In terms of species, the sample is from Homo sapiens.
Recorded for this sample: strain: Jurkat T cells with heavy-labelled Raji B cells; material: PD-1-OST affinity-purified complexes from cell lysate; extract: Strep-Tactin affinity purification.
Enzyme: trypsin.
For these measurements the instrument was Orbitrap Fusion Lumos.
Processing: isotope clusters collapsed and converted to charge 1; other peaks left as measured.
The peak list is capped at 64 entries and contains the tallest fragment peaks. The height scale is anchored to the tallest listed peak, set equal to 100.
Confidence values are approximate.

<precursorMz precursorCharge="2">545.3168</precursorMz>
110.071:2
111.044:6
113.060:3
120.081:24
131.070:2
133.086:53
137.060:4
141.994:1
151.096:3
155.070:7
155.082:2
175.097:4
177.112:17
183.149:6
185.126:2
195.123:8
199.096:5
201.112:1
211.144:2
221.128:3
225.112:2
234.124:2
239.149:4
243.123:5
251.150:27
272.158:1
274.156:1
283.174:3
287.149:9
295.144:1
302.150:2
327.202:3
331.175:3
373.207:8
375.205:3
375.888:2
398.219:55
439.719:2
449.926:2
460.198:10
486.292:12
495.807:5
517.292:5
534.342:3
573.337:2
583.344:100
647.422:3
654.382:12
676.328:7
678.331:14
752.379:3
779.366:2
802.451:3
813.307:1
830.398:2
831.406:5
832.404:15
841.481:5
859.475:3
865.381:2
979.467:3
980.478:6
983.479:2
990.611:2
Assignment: SR[+10.0083]R[+10.0083]SPLTSR[+10.0083] (prob. 99%)
Modified residues: a heavy SILAC label on R2, a heavy SILAC label on R3 and a heavy SILAC label on R9
Elemental formula: C24[13C]18H78N6[15N]12O14
Precursor mass error: -0.2 ppm
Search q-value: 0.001
Species: Homo sapiens
Neutral mass: 1088.619 Da
Residues the ladder does not order: S1-S4
Peak identities: 185.126 [y1] | 272.158 [y2] | 373.207 [y3] | 486.292 [y4] | 583.344 [y5]